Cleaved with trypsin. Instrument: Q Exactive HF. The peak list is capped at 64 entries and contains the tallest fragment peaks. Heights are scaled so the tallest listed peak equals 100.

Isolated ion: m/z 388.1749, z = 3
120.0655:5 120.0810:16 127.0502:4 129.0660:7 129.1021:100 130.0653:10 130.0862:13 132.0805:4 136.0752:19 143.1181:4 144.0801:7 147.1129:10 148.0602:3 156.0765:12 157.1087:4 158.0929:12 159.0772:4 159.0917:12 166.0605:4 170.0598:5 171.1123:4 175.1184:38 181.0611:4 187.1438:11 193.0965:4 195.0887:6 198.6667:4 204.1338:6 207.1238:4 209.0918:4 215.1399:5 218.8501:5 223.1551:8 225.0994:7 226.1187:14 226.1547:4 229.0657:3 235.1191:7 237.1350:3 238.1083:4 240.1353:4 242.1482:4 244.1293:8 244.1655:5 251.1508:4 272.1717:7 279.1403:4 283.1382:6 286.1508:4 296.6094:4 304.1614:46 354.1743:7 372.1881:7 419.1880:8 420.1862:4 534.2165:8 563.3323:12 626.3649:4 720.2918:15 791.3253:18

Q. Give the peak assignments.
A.
b2 129.0660
y1-H2O 157.1087
y1-NH3 158.0929
immonium W 159.0917
y1 175.1184
y2-H2O 286.1508
y2 304.1614
b4-H2O 354.1743
b4 372.1881
y3 419.1880
y4 534.2165
y5 720.2918
y6 791.3253

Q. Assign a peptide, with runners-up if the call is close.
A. AGDKAWDDER
Posterior probability: 99%

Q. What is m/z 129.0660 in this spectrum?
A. For m/z 129.0660, the assignment is b2: the first 2 residues (AG), charge 1+.